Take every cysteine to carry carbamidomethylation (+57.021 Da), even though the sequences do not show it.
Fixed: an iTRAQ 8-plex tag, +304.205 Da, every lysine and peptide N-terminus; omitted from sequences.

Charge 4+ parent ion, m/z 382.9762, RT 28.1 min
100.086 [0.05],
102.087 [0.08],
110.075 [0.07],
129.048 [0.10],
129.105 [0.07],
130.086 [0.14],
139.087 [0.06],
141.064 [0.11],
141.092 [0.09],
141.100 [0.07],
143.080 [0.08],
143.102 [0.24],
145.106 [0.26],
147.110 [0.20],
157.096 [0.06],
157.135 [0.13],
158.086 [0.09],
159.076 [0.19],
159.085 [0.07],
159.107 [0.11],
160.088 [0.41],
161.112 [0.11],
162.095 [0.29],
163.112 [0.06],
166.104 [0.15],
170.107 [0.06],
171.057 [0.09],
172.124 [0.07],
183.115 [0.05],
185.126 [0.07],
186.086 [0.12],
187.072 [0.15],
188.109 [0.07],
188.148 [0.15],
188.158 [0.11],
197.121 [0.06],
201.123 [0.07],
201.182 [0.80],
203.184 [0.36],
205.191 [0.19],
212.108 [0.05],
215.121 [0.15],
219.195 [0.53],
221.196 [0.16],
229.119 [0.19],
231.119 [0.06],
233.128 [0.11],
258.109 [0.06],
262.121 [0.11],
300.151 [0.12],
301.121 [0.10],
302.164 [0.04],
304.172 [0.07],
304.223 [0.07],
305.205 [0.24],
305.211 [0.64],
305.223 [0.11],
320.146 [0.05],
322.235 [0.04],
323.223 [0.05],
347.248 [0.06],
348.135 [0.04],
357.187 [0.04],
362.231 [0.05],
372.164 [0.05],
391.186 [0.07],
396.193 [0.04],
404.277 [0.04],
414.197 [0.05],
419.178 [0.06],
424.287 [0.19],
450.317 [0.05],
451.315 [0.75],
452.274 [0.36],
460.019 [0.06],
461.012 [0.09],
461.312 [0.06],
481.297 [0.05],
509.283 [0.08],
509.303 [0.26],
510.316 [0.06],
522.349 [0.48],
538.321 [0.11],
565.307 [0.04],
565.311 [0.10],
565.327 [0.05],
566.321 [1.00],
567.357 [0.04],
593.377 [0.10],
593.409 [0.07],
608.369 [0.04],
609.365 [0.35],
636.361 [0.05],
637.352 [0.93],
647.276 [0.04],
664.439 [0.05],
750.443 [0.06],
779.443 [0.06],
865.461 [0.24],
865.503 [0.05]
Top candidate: FGGALDAAAK (firm, 99%)
PTMs: only the fixed ones | Precursor error: -7.4 ppm | Cleavages seen: 9 of 9 | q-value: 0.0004 | Species: Mus musculus | Observed mass: 1527.876 Da | Stretches of unproven order: none
Annotation:
internal GGA: 186.086
internal ALD: 300.151
tag ion: 305.211
a1: 424.287
y1: 451.315
b1: 452.274
a2: 481.297
b2: 509.303
y2: 522.349
a3: 538.321
b3: 566.321
y3: 593.377
b4: 637.352
y4: 664.439
b5: 750.443
y5: 779.443
b6: 865.461

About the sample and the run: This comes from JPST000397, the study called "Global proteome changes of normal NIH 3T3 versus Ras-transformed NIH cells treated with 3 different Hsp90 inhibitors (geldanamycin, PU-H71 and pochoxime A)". Origin (species): Mus musculus. Sample conditions: material: cultured fibroblast cells; time: 24 h treatment; medium: DMEM with 10% fetal bovine serum; mixed in run: normal NIH-3T3 and Ras-transformed NIH-3T3 cells treated with vehicle (DMSO), geldanamycin, PU-H71 or pochoxime A. Proteolysis was carried out with trypsin. Which instrument? TripleTOF 5600.